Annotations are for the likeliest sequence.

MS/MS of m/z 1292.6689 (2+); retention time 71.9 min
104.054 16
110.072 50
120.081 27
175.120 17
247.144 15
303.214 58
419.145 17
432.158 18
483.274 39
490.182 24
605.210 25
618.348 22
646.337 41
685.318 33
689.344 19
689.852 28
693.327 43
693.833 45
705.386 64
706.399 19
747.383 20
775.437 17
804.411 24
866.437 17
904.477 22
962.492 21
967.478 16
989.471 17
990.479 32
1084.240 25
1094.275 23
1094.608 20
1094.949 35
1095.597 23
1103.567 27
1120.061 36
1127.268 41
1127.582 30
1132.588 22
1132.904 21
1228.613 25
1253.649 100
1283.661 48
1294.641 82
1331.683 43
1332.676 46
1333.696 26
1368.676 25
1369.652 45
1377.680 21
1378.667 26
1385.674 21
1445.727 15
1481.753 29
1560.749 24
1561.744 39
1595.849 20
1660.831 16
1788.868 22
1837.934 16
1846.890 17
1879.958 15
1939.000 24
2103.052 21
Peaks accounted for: {"y2": 303.214, "y5": 618.348, "y6": 705.386, "y8": 967.478, "y9": 1095.597, "y11": 1253.649, "y12": 1368.676, "y13": 1481.753, "y16": 1837.934, "y17": 1939.000, "y19^2+": 1120.061, "b2": 247.144, "b4": 483.274, "b5": 646.337, "b6": 747.383, "b7": 804.411, "b8": 990.479, "b9": 1103.567, "b11": 1331.683, "b16": 1879.958, "a8": 962.492, "parent-H2O^2+": 1283.661, "Imm-H": 110.072, "Imm-F": 120.081, "b11 isotope": 1332.676}
Best hit: VFVHYTGWLLDGTKFDSSLDRK - confident
Matched intensity: 46%; Protein match: Peptidyl-prolyl cis-trans isomerase FKBP4 (FKBP4, Q02790); Observed mass: 2583.323 Da; Stretches of unproven order: V1-F2, G12-T13, F15-D16, S18-D20, R21-K22

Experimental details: The biological material was derived from Homo sapiens. Conditions of this sample: extract: whole proteome; method: triplex SILAC (light/medium/heavy), basic reversed-phase fractionation, Q Exactive; silac mix: light DMSO, medium lenalidomide 1 uM, heavy lenalidomide 10 uM; fraction: 10. Proteins were cut into peptides with trypsin. The peptide ions were fragmented by HCD.